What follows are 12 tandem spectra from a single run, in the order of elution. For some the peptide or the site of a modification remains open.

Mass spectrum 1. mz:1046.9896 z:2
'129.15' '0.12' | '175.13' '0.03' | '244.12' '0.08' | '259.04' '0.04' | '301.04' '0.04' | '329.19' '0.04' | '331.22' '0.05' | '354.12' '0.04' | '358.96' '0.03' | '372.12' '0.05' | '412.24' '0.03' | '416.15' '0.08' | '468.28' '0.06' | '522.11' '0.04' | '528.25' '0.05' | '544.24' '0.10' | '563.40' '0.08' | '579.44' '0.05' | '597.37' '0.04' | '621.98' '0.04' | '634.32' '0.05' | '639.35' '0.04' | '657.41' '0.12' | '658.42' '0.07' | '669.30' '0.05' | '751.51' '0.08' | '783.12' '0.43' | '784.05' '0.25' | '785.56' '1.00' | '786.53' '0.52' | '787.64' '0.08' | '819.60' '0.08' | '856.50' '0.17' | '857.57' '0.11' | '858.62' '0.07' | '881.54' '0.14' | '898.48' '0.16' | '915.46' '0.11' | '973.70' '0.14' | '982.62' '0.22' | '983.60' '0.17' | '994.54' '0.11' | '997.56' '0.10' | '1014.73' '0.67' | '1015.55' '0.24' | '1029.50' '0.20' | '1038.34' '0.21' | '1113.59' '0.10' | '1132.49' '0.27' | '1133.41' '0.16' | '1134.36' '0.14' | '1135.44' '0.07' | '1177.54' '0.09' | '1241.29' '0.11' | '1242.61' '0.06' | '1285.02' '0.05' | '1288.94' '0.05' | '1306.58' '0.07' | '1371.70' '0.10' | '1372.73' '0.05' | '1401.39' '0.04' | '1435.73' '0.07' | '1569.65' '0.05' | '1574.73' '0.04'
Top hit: TAQDKIEEMEM(ox)TNSHLAK selected as M+1 (likely); else TAQDKIEEM(ox)EMTNSHLAK selected as M+1 (unlikely)
Localization is not certain.
Protein match: Leucine-rich repeat flightless-interacting protein 2 (Lrrfip2, Q91WK0)
Ion assignments, taking the likeliest candidate: 129.15 = y1-H2O | 301.04 = b3 | 331.22 = y3 | 416.15 = b4 | 468.28 = y4 | 544.24 = b5 | 639.35 = b6-H2O | 657.41 = b6 | 669.30 = y6 | 881.54 = b15++ | 898.48 = b8-NH3 | 915.46 = b8 | 973.70 = b17++ | 1029.50 = b9-NH3 or y9-NH3 | 1038.34 = parent-NH3++ | 1177.54 = y10 | 1306.58 = y11 | 1435.73 = y12

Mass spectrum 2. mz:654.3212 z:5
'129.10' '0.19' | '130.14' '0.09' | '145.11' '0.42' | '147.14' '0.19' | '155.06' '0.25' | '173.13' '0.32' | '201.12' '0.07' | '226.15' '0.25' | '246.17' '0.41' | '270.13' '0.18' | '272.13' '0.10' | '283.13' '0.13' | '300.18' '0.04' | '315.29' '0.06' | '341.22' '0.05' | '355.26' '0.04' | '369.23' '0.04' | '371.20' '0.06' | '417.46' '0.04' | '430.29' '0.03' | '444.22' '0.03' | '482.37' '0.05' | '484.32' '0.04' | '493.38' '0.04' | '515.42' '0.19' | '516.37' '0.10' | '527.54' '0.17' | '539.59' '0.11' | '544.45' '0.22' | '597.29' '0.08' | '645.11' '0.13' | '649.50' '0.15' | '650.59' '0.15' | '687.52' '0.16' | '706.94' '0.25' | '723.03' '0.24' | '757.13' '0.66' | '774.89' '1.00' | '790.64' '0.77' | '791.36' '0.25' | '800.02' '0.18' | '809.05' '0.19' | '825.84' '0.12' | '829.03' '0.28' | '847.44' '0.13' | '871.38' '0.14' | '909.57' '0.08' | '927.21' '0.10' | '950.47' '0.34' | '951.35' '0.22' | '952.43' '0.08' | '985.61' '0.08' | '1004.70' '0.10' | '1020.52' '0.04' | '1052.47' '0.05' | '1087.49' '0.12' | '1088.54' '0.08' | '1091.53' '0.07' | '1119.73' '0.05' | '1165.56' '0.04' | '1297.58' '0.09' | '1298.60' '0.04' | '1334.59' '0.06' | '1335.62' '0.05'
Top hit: ATAAEVLKHQEETAHAPGQPLHCSTGSPGDVK selected as M+1 (likely); else ATAAEVLKHQ(deam)EETAHAPGQPLHCSTGSPGDVK (unlikely)
The extra dalton could be deamidation or an isotope peak.
Ion assignments, taking the likeliest candidate: 129.10 = y1-H2O | 145.11 = a2 | 147.14 = y1 | 155.06 = b2-H2O | 173.13 = b2 | 226.15 = b3-H2O | 246.17 = y2 | 272.13 = b6++ | 315.29 = b4 | 444.22 = b5 | 515.42 = y5 | 527.54 = y16+++ | 544.45 = y11++ | 649.50 = y13++ | 790.64 = y16++ | 809.05 = b15++ | 825.84 = y17++ | 847.44 = y9 | 871.38 = y25+++ | 950.47 = y10 | 951.35 = y10 iso1 | 985.61 = b19++ | 1087.49 = y11 | 1088.54 = y11 iso1 | 1297.58 = y13 | 1298.60 = y13 iso1

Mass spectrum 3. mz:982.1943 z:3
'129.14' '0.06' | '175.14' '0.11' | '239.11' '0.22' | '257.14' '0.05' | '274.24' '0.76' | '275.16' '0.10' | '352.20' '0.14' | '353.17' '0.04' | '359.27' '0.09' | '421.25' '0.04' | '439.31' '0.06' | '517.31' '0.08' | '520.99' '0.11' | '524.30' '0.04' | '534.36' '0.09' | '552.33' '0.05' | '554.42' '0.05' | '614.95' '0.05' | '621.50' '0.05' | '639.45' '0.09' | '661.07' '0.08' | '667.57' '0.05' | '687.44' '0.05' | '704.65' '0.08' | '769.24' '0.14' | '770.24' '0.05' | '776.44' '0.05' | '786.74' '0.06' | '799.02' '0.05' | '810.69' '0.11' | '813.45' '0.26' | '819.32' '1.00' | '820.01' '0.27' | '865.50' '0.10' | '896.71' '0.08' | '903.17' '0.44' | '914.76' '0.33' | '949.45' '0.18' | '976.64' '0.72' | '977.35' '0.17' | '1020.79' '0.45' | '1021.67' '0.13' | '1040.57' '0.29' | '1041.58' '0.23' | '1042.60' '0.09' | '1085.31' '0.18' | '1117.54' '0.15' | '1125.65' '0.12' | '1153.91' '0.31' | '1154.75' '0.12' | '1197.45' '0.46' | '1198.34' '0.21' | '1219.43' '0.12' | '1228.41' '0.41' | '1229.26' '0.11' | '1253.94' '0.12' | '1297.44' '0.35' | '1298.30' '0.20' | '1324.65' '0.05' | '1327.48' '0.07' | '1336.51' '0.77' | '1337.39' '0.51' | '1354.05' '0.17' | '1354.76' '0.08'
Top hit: KAALQQKENLPVSPDGNLPQQAVSAPSR selected as M+1 (possible)
Ion assignments: 175.14 = y1 | 359.27 = y3 | 517.31 = y5 | 520.99 = y10++ | 661.07 = b12++ | 687.44 = y7 | 769.24 = y15++ | 810.69 = b15++ | 1040.57 = y10 | 1041.58 = y10 iso1 | 1153.91 = y11 | 1154.75 = y11 iso1 | 1324.65 = y13

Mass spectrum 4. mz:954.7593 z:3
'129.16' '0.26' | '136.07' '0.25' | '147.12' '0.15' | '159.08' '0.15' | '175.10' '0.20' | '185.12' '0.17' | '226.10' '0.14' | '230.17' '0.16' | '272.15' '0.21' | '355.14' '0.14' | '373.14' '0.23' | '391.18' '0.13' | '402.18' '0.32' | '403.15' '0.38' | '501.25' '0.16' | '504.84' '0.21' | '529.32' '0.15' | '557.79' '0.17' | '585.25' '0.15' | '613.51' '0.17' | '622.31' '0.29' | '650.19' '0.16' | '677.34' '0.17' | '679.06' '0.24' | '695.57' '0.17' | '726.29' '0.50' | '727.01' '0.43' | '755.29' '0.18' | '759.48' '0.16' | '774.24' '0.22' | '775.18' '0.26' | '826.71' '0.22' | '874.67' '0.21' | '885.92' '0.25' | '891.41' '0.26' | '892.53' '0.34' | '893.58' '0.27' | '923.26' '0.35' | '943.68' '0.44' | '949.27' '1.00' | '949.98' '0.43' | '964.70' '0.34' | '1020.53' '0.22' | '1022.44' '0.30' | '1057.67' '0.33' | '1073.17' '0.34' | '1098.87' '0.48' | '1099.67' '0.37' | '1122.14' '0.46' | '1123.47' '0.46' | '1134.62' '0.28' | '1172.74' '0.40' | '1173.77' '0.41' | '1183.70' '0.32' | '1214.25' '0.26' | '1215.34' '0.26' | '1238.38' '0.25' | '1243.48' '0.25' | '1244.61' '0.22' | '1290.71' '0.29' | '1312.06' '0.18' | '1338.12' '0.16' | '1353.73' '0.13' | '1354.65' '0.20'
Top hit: STTTQTEADESFLPQGAQSKEGS(ph)PASK (probable)
Protein match: Protein FAM83D (Fam83d, Q9D7I8); Residues whose order the peaks leave open: S1-T4, E10-L13, Q15-G16, A17-K20, E21-S23, P24-S26
Ion assignments: 129.16 = y1-H2O | 147.12 = y1 | 272.15 = b3-H2O | 373.14 = b4-H2O | 391.18 = b4 | 402.18 = y4 | 501.25 = b5-H2O | 585.25 = y11++ | 726.29 = y14++ | 755.29 = y7 | 964.70 = y18++ | 1022.44 = y19++ | 1057.67 = y20++ | 1073.17 = y21-H3PO4++ | 1122.14 = y21++ | 1123.47 = y22-H3PO4++ or a11 | 1172.74 = y22++ | 1238.38 = y24-H3PO4++ | 1353.73 = y14-H3PO4 | 1354.65 = y13

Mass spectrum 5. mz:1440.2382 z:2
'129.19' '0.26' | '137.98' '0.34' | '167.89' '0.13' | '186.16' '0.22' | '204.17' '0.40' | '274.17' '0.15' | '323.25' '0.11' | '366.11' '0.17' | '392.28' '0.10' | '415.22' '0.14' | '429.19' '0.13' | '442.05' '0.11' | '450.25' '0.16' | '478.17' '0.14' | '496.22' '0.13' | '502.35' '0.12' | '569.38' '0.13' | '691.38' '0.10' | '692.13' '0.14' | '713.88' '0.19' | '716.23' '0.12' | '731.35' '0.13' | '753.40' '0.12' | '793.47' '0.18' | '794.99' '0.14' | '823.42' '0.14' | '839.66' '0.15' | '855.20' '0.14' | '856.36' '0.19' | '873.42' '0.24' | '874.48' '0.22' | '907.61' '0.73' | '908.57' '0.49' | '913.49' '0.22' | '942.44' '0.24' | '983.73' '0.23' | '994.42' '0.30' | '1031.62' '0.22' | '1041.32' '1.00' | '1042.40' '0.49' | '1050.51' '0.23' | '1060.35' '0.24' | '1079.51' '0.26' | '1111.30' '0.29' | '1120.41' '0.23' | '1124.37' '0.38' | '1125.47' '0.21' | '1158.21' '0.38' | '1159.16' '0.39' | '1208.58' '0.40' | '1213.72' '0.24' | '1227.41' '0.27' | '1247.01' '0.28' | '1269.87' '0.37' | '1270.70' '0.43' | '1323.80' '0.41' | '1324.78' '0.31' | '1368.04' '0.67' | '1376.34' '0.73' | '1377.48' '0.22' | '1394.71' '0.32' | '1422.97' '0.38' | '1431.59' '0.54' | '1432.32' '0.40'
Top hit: LARVENALNNLDDNPSPGDRQSLLEK selected as M+1 (possible)
Ion assignments: 129.19 = y1-H2O | 323.25 = b3-H2O | 502.35 = y4 | 569.38 = b5 | 839.66 = a8 | 873.42 = y7 | 1208.58 = b11 | 1269.87 = y23++ | 1323.80 = b12 | 1324.78 = b12 iso1 | 1431.59 = parent-NH3++

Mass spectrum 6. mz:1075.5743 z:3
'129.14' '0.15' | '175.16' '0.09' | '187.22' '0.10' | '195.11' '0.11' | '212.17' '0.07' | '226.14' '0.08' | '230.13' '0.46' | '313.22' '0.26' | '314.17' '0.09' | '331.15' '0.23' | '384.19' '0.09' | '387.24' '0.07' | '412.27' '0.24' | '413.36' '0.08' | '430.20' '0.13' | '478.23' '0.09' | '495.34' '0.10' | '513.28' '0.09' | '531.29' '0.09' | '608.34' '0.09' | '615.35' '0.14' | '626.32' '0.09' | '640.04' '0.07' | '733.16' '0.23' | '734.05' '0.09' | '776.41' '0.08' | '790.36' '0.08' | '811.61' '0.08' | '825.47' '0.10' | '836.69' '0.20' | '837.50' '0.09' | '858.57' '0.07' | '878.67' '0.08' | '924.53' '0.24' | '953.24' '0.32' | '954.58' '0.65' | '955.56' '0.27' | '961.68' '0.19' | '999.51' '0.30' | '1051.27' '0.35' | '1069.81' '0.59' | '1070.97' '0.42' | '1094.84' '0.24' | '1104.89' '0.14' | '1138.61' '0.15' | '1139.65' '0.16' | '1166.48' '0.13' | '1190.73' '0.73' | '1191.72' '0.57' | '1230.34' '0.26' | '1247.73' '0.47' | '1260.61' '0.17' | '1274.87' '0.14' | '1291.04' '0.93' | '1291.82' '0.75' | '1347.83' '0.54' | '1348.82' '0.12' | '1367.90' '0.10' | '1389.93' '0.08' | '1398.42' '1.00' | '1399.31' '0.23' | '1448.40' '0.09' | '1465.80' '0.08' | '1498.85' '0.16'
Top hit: TQTVTISDTAN(deam)AVKSEIPTKDVPIVHTETK (likely)
Ion assignments: 129.14 = y1-H2O | 212.17 = b2-H2O | 230.13 = b2 | 313.22 = b3-H2O | 331.15 = b3 | 412.27 = b4-H2O | 413.36 = b4-H2O iso1 | 430.20 = b4 | 478.23 = y4 | 513.28 = b5-H2O | 531.29 = b5 | 615.35 = y5 | 626.32 = b6-H2O | 733.16 = y13++ | 924.53 = y8 | 961.68 = y17++ | 999.51 = y28+++ | 1069.81 = parent-H2O+++ | 1138.61 = y10 | 1139.65 = y21++ | 1247.73 = y23++ | 1291.04 = y24++ | 1347.83 = y25++ | 1367.90 = y12 | 1398.42 = y26++

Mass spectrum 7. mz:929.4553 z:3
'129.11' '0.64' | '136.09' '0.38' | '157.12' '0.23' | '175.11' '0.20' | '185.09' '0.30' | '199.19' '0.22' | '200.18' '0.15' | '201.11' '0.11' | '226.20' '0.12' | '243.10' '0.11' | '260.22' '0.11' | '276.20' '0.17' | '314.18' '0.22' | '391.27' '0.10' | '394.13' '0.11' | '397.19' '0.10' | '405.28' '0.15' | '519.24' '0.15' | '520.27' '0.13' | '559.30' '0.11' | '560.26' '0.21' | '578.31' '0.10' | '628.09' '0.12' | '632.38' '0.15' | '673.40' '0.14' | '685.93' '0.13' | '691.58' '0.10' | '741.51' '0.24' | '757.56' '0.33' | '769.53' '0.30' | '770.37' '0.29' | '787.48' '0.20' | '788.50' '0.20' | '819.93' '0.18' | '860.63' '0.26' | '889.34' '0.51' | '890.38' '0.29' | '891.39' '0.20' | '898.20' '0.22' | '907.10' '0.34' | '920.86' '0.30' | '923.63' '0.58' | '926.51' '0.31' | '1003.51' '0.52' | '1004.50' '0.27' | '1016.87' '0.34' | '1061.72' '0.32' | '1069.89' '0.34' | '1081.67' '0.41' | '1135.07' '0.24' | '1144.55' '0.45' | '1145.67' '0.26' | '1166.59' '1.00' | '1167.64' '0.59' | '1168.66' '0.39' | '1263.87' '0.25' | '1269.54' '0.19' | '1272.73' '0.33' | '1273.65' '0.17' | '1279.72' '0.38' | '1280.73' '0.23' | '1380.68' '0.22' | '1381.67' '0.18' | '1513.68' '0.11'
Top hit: IISSRDDQGTAKPFTEEDFQEMIK selected as M+1 (confident)
Protein match: MAGUK p55 subfamily member 7 (Mpp7, Q8BVD5); Residues whose order the peaks leave open: I1-S3, S4-D7, Q8-A11, P13-F14, T15-F19, Q20-E21, I23-K24
Ion assignments: 129.11 = y1-H2O | 199.19 = a2 | 260.22 = y2 | 314.18 = b3 | 391.27 = y3 | 394.13 = b7++ | 628.09 = b12-H2O++ | 757.56 = y12++ | 769.53 = b7-H2O | 787.48 = b7 | 1069.89 = b19++ | 1144.55 = b11 | 1145.67 = b11 iso1 | 1263.87 = b22++ | 1269.54 = y10 | 1272.73 = b12 | 1273.65 = b12 iso1 | 1513.68 = y12

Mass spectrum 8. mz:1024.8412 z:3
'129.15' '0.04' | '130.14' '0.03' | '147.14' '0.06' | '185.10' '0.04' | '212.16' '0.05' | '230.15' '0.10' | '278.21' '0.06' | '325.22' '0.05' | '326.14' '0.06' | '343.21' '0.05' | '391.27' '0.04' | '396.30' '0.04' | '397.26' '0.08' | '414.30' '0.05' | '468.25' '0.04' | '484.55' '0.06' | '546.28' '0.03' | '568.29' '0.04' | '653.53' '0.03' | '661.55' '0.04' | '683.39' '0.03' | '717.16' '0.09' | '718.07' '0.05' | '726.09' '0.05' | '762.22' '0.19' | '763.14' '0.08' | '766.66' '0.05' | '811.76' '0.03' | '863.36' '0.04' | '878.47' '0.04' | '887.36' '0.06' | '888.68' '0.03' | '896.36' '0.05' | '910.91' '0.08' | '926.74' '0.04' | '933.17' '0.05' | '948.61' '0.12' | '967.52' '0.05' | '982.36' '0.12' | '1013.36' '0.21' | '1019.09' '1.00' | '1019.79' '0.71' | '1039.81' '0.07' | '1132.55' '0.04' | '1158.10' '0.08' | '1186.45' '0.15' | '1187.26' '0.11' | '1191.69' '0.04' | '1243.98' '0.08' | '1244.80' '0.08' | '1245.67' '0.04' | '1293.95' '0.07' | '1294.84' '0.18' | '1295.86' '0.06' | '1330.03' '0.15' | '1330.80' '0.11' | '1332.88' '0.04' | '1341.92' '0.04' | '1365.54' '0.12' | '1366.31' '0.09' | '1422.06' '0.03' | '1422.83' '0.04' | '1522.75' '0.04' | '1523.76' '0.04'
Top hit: QTLAATDGHVDVNQ(deam)VPETLDRQYELMK (possible); else QTLAATDGHVDVN(deam)QVPETLDRQYELMK (unlikely); else QTLAATDGHVDVNQVPETLDRQ(deam)YELMK (unlikely)
Localization is not certain.
Protein match: Microtubule-actin cross-linking factor 1, isoforms 1/2/3/4 (Macf1, Q9QXZ0)
Ion assignments, taking the likeliest candidate: 129.15 = y1-H2O | 147.14 = y1 | 212.16 = b2-H2O | 230.15 = b2 | 278.21 = y2 | 325.22 = b3-H2O | 326.14 = b3-NH3 | 343.21 = b3 | 391.27 = y3 | 396.30 = b4-H2O | 414.30 = b4 | 468.25 = b5-NH3 | 568.29 = b6-H2O | 762.22 = y12++ | 811.76 = y13++ | 878.47 = b9-NH3 | 910.91 = y24+++ | 933.17 = y15++ | 948.61 = y25+++ | 967.52 = y7 | 982.36 = y16++ or y26+++ | 1019.09 = parent-H2O+++ | 1158.10 = y19++ | 1186.45 = y20++ or b22-H2O++ | 1243.98 = y21++ | 1294.84 = y22++ | 1330.03 = y23++ | 1341.92 = b24++ | 1365.54 = y24++ | 1522.75 = y12 | 1523.76 = y12 iso1

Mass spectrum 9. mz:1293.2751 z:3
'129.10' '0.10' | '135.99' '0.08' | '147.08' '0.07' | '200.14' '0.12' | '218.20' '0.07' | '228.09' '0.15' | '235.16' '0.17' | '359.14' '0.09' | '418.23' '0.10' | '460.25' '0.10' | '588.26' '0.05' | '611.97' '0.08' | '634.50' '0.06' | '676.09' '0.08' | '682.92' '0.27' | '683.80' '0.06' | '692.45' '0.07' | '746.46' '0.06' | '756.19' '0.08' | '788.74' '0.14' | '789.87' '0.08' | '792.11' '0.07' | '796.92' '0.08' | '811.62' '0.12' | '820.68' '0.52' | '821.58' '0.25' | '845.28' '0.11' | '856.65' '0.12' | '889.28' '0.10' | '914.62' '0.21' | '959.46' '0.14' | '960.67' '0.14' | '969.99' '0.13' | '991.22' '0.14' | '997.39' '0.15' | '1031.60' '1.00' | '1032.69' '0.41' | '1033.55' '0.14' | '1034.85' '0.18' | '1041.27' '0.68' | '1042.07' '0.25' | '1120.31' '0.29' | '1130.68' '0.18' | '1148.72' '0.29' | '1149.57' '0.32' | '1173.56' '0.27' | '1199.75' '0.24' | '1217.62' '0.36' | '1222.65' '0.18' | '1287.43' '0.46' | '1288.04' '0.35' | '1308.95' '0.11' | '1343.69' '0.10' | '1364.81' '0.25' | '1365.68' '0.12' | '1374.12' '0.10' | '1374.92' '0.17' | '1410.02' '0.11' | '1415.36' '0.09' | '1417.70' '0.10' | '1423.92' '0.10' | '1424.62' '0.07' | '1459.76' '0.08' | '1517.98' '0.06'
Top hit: NIMTQQKDSFEMEEVQSTEGEAPHVPATCQLSLAK selected as M+1 (probable)
Protein match: Protein ITPRID2 (Itprid2, Q922B9); Residues whose order the peaks leave open: N1-I2, Q6-D8, S9-E13, V15-E19, G20-A22, P26-L31, S32-L33
Ion assignments: 129.10 = y1-H2O | 147.08 = y1 | 200.14 = a2 or y2-H2O | 218.20 = y2 | 228.09 = b2 | 359.14 = b3 | 418.23 = y4 | 460.25 = b4 | 588.26 = b5 | 634.50 = y12++ | 682.92 = y13++ | 792.11 = b13++ | 811.62 = y16++ | 856.65 = b14++ | 959.46 = b8 | 969.99 = y19++ or b16++ | 1031.60 = y10 | 1032.69 = y10 iso1 | 1130.68 = y11 | 1217.62 = y33+++ | 1364.81 = y13 | 1365.68 = y13 iso1 | 1374.12 = b24++ | 1423.92 = b25++ | 1459.76 = y27++

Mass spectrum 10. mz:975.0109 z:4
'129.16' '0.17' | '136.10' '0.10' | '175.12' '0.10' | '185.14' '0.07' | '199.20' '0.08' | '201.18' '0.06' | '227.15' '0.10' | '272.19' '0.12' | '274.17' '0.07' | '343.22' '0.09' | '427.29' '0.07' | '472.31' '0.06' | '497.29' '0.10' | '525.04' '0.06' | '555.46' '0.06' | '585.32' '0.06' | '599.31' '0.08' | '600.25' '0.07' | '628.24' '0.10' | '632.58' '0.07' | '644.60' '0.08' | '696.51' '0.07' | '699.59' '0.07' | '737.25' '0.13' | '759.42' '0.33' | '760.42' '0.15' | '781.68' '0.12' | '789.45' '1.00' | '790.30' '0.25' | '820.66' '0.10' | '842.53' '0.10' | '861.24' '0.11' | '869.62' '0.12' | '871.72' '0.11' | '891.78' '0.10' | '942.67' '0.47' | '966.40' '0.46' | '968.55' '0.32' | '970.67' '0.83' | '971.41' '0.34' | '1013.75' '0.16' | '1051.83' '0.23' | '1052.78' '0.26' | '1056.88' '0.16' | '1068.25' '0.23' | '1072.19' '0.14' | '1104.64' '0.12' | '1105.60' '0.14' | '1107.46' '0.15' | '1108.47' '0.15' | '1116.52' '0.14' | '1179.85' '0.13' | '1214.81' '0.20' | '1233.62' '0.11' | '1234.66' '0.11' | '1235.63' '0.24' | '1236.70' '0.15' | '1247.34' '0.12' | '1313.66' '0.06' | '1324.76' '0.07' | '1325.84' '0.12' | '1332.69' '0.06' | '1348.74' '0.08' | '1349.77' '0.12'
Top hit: no confident match

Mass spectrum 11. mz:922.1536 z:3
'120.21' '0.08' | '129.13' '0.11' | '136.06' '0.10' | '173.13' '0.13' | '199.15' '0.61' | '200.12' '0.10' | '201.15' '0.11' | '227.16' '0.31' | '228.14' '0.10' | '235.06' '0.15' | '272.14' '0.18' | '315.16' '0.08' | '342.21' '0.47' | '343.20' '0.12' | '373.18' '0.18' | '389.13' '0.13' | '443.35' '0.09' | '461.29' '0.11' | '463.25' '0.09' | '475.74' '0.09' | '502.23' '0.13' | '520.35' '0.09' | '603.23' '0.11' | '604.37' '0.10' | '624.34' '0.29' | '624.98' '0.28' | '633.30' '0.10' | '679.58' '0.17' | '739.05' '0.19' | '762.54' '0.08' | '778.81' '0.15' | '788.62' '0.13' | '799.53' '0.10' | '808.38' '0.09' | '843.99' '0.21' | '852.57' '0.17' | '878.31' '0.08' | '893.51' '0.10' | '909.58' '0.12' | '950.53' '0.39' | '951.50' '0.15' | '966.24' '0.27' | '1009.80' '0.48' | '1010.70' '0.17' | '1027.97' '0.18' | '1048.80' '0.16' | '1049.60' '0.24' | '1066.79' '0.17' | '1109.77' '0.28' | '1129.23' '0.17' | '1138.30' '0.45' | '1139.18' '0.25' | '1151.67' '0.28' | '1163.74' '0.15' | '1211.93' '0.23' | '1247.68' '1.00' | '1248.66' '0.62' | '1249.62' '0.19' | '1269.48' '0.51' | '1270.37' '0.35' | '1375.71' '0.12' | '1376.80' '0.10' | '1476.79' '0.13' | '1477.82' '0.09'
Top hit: LLDFGSLSNLQVTQPTVGMNFKTPR selected as M+1 (possible); else LLDFGSLSNLQ(deam)VTQPTVGMNFKTPR (unlikely); else LLDFGSLSN(deam)LQVTQPTVGMNFKTPR (unlikely)
Protein match: Small ribosomal subunit protein eS17 (Rps17, P63276)
Ion assignments, taking the likeliest candidate: 120.21 = immonium F | 199.15 = a2 | 227.16 = b2 | 272.14 = y2 | 342.21 = b3 | 373.18 = y3 | 461.29 = a4 | 475.74 = y8++ | 624.34 = y11++ | 633.30 = b6 | 739.05 = y13++ | 762.54 = y6 | 788.62 = y14++ | 808.38 = y22+++ | 852.57 = y15++ | 893.51 = y7 | 950.53 = y8 | 951.50 = y8 iso1 | 966.24 = y17++ | 1009.80 = y18++ | 1049.60 = y9 | 1109.77 = y20++ | 1129.23 = y21-H2O++ | 1138.30 = y21++ | 1211.93 = y22++ | 1247.68 = y11 | 1248.66 = y11 iso1 | 1269.48 = y23++ | 1375.71 = y12 | 1376.80 = y12 iso1 | 1476.79 = y13 | 1477.82 = y13 iso1

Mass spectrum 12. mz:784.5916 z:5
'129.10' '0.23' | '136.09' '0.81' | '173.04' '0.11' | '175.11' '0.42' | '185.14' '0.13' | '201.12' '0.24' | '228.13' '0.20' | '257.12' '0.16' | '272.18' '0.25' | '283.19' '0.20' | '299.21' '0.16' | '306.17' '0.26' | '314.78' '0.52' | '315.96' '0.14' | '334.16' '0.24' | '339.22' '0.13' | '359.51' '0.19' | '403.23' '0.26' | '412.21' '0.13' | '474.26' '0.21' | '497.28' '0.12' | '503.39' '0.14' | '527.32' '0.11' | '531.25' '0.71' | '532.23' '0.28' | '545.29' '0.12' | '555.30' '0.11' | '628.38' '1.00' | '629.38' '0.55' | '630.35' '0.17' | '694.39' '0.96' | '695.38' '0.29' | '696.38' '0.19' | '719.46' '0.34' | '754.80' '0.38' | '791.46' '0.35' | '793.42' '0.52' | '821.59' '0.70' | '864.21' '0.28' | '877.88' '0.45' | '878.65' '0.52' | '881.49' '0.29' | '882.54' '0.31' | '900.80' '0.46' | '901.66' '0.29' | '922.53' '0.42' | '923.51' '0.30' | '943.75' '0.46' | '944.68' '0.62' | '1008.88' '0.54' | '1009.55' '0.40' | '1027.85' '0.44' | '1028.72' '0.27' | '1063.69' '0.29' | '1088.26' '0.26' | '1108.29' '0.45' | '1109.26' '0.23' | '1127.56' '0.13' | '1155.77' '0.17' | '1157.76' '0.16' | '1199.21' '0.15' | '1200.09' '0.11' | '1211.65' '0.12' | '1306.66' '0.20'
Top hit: LKDINKVAEDLESEGLMAEEVQAVQQQEVYGAMPR selected as M+1 (probable)
Protein match: Spectrin alpha chain, non-erythrocytic 1 (Sptan1, P16546); Residues whose order the peaks leave open: L1-A8, E9-G15, A18-E20, Q22-V24
Ion assignments: 136.09 = immonium Y | 175.11 = y1 | 272.18 = y2 | 339.22 = b3-H2O | 403.23 = y3 | 474.26 = y4 | 531.25 = y5 | 532.23 = y5 iso1 | 694.39 = y6 | 793.42 = y7 | 821.59 = b15++ | 877.88 = b16++ | 882.54 = b8 | 922.53 = y8 | 923.51 = y8 iso1 | 943.75 = b17++ | 1108.29 = b20++ | 1157.76 = b21++ | 1306.66 = y11

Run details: Sampled organism(s): Mus musculus. Sample details: strain: TX1072 female embryonic stem cell line or derived clone; material: embryonic stem cell nuclear extract; extract: anti-FLAG immunoprecipitation, on-bead digest. Protein cleavage by trypsin. Spectra were recorded on Orbitrap Fusion using HCD fragmentation. Fragments were measured at unit resolution, so match them within 0.5 m/z.